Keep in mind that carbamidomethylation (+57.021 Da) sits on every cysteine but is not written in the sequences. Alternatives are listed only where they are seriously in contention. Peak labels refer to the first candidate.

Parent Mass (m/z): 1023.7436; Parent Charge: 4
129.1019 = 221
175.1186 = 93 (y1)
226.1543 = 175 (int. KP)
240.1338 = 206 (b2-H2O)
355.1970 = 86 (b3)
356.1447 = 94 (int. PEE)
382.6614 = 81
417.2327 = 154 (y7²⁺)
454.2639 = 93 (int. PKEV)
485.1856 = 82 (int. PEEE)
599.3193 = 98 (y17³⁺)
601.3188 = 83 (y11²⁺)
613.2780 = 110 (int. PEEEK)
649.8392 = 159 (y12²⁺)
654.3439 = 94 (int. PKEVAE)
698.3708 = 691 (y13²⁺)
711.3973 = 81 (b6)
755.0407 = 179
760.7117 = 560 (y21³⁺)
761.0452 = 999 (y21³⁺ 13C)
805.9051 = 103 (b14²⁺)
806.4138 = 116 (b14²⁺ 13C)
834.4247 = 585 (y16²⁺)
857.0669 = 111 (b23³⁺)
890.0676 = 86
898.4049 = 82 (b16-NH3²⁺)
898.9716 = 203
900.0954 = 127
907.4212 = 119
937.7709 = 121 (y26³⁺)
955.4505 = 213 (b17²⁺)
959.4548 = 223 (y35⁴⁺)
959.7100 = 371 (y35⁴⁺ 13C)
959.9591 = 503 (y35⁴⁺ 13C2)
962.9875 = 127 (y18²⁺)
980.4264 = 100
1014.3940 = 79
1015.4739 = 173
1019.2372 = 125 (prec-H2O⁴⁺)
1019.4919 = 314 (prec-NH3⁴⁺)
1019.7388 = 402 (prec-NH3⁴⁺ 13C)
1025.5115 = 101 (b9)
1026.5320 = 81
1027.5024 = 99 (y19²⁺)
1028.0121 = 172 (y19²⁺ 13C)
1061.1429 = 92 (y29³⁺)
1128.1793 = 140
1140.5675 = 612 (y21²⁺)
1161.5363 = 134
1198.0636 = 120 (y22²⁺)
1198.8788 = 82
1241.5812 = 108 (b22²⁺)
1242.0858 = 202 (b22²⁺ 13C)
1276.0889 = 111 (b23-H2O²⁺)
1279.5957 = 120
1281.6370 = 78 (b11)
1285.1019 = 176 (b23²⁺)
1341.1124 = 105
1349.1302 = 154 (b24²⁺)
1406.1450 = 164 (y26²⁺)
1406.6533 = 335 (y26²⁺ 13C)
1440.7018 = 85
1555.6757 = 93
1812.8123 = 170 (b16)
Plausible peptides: {"EKPKEVAENQQNQSSDPEEEKGSQPPPAAESQSSLRR": "99%"}
Molecular formula: C167H271N53O67
Precursor mass error: +0.6 ppm
Bond coverage: 21 of 36
Protein: Band 4.1-like protein 2 (EPB41L2, O43491)
Taxon: Homo sapiens
Precursor neutral mass: 4090.945 Da
Order not shown by the fragments: E1-K2, K4-V6, A7-E8, N12-S14, P27-E30, S31-R36

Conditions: The sample material stems from Homo sapiens. Experimental condition: clinical group: histologically normal; time: fetal; material: testis; extract: basic reversed-phase peptide fractionation; method: basic reversed-phase fractionation, LTQ Orbitrap Elite; fraction: 01. Proteins were digested with trypsin. Ions fragmented via HCD.